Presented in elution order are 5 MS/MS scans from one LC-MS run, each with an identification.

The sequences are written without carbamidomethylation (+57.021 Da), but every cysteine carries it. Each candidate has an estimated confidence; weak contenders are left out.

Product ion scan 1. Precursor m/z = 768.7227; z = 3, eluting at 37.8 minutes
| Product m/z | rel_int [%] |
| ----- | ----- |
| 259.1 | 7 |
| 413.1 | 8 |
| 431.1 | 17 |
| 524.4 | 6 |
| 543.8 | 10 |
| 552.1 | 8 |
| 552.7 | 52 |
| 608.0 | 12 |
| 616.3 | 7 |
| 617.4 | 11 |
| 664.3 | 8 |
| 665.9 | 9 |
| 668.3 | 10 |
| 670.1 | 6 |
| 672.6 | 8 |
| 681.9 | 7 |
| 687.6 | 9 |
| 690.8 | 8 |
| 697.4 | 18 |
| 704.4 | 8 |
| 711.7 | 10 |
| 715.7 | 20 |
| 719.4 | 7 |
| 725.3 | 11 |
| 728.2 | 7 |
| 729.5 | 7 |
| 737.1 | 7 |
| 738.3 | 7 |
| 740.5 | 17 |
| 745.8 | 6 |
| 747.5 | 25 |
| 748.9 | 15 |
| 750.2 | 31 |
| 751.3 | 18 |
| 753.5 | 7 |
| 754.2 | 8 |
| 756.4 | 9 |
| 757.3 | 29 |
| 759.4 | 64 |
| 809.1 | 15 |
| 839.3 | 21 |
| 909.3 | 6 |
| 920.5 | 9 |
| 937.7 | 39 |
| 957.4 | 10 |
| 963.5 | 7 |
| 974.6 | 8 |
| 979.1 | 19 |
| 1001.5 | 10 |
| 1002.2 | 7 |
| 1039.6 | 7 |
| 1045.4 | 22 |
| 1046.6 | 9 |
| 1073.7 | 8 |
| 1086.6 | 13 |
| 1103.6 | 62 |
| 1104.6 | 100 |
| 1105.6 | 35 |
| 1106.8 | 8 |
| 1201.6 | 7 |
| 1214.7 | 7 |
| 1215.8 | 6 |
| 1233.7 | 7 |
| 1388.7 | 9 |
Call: NTSKGTVTGQVQGPEEKVDAMK (0.99)
Monoisotopic mass: 2303.1427 Da
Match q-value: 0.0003
Protein match: Acylphosphatase-2 (Acyp2, P56375)
Stretches of unproven order: N1-T2, T6-V7, T8-Q10, G13-K22
Fragment ions: y10+ at 1103.6, y10++ at 552.7, y11++ at 616.3, y12++ at 665.9, y15++ at 809.1, y17++ at 909.3, y18++ at 937.7, y19++ at 1001.5, y19+++ at 668.3, y20++ at 1045.4, y20+++ at 697.4, b4+ at 431.1, b10+ at 974.6, b11+ at 1073.7, b12+ at 1201.6, b4-H2O+ at 413.1, b10-NH3+ at 957.4, y21-H2O++ or y10-NH3+ at 1086.6

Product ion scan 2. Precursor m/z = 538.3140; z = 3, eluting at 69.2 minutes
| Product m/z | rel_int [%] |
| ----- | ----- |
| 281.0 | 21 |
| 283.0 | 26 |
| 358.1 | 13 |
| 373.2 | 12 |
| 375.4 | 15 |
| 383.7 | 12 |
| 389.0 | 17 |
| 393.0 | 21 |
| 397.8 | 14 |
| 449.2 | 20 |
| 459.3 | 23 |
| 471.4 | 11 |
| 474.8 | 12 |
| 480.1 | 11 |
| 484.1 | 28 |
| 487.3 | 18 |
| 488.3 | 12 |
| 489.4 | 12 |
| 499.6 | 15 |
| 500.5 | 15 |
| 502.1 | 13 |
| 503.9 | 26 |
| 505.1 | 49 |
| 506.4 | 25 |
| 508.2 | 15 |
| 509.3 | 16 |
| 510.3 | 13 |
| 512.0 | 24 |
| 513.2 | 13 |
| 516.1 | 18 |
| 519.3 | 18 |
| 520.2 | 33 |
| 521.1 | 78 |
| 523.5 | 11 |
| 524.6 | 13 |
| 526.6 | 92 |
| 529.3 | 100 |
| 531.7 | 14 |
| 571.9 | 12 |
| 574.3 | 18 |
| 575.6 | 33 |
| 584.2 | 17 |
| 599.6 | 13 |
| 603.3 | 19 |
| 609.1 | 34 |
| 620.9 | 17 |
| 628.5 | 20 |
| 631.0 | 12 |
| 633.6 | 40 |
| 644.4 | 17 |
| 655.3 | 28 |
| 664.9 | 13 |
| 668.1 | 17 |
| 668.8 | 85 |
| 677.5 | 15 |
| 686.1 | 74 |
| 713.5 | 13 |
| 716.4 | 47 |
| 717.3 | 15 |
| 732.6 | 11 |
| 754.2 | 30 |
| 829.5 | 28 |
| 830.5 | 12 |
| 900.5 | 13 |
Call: NKDINKAILDDLLK (0.99)
Monoisotopic mass: 1611.9196 Da
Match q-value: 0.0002
Protein match: Long-chain-fatty-acid--CoA ligase 1 (Acsl1, P41216)
Stretches of unproven order: N1-K2, N5-K6, L12-K14
Fragment ions: y3+ at 373.2, y5+ at 603.3, y6+ at 716.4, y7+ at 829.5, y8+ at 900.5, y10++ at 571.9, y11++ at 628.5, y12++ at 686.1, b3+ at 358.1, b4+ at 471.4, b6+ at 713.5, b7++ at 393.0, b8++ at 449.2, b11++ at 620.9, y6+ 13C at 717.3, y7+ 13C at 830.5

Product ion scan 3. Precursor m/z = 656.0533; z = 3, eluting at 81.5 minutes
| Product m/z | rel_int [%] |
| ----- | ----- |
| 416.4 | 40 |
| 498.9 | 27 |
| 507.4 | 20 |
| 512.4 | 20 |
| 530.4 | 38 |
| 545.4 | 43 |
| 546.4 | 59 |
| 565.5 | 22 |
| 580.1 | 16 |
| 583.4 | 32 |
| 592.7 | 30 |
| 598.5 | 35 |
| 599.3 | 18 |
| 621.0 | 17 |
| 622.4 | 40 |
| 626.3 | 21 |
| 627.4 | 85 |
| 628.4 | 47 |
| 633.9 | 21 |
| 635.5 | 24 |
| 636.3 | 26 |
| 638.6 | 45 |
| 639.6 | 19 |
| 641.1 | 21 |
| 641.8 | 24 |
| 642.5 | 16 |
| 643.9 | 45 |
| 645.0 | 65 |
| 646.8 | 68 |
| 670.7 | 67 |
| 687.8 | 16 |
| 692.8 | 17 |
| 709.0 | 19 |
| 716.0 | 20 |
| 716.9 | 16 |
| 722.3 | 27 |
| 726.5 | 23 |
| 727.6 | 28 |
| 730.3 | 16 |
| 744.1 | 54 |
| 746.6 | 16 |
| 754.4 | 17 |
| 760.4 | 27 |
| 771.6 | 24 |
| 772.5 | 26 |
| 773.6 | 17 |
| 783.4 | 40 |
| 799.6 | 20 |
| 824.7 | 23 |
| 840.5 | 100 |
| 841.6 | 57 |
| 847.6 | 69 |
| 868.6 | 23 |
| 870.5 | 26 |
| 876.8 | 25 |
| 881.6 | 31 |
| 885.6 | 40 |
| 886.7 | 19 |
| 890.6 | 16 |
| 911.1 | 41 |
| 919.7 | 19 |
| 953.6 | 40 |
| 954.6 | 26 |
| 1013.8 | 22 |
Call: REIIDVGGIQNLIELRK (0.99)
Monoisotopic mass: 1965.1371 Da
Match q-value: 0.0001
Protein match: Ankyrin repeat domain-containing protein 2 (Ankrd2, Q9WV06)
Stretches of unproven order: R1-I4, L15-K17
Fragment ions: y3+ at 416.4, y4+ at 545.4, y6+ at 771.6, y7+ at 885.6, y8+ at 1013.8, y8++ at 507.4, y10++ at 592.7, y11++ at 621.0, y12++ at 670.7, b4+ at 512.4, b5+ at 627.4, b6+ at 726.5, b8+ at 840.5, b9+ at 953.6, b11++ at 598.5, y7-NH3+ at 868.6, b8+ 13C at 841.6, y7+ 13C at 886.7, b9+ 13C at 954.6

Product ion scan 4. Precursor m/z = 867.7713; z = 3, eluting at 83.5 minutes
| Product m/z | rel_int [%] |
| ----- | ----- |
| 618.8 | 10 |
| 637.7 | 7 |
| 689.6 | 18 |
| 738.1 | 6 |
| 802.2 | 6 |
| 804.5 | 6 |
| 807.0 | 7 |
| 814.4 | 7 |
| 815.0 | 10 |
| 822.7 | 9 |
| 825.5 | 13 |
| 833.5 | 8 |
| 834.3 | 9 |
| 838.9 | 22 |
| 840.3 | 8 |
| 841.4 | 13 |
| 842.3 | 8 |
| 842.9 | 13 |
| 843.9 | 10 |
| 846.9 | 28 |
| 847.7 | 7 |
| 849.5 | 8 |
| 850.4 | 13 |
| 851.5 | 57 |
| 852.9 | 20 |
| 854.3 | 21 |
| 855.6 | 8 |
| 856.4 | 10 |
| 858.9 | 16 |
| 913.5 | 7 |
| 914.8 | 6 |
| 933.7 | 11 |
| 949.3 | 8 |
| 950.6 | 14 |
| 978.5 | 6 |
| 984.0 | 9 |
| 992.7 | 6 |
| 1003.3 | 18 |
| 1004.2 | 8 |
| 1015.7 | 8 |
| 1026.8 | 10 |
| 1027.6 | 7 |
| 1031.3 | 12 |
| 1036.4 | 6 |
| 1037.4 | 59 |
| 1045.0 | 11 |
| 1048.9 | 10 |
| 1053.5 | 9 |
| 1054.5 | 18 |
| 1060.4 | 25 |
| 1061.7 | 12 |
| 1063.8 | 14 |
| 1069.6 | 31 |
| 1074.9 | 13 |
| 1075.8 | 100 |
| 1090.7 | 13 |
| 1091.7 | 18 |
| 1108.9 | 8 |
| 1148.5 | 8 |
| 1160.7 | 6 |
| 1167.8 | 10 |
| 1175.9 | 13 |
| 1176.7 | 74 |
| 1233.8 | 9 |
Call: HLGLESTCDDSIIVKEVCTVVAR (0.90)
Monoisotopic mass: 2600.2938 Da
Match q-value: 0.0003
Protein match: Hexokinase-2 (Hk2, O08528)
Stretches of unproven order: H1-E5, S6-I12, K15-E16, V17-R23
Fragment ions: y7+ at 804.5, y9+ at 1061.7, y10+ at 1160.7, y11++ at 637.7, y18++ at 1026.8

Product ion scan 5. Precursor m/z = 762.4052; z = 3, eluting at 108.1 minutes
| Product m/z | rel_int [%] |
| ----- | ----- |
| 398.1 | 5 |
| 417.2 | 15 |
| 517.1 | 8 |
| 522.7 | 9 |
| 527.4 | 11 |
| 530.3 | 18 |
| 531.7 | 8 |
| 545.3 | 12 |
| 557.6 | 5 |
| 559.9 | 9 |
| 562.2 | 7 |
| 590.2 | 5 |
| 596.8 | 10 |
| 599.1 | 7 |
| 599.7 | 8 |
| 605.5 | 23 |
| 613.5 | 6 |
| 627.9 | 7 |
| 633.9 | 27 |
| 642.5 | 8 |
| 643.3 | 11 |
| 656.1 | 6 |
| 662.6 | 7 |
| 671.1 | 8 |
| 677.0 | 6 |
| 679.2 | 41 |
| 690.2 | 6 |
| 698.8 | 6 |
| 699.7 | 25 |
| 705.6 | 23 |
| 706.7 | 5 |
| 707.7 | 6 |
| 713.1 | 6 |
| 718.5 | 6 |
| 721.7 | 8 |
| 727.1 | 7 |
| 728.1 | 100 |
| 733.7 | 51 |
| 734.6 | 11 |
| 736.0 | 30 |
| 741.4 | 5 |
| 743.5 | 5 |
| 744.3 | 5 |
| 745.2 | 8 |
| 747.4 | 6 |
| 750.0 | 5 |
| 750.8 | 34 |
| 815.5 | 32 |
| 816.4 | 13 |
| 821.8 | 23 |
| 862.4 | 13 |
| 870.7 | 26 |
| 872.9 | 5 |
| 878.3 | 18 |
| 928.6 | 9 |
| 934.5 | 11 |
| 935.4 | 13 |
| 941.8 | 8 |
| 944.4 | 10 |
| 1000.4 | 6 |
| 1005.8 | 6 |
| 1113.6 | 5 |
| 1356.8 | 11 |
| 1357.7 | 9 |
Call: VGIGAFPTEQINEIGDLLQNR at M+1 (0.90)
Monoisotopic mass: 2283.1859 Da
Stretches of unproven order: V1-A5, P7-T8, E9-Q10, N12-E13, G15-D16, Q19-R21
Fragment ions: y3+ at 417.2, y4+ at 530.3, y5+ at 643.3, y7+ at 815.5, y8+ at 928.6, y15++ at 870.7, y16++ at 944.4, b5+ at 398.1, b6+ at 545.3, b8+ at 743.5, b10+ at 1000.4, b11+ at 1113.6, b13+ at 1356.8, b13++ at 679.2, b17++ at 878.3, b18++ at 934.5, y6-NH3+ at 741.4, y11-H2O++ at 633.9, b12-H2O++ at 605.5, y14++ or b16++ at 821.8, y16-NH3++ or y16-H2O++ at 935.4, y7+ 13C at 816.4, b13+ 13C at 1357.7

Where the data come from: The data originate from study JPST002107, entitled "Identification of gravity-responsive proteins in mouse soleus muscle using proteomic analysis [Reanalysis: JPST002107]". The sample material stems from Mus musculus. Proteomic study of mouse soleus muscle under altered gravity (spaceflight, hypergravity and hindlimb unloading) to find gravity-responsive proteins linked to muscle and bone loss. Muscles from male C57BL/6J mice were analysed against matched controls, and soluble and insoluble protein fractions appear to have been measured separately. Digestion was done with trypsin. The instrument in this experiment was LTQ Orbitrap Elite; ions were fragmented by CID. Fragment m/z values are accurate only to about 0.5.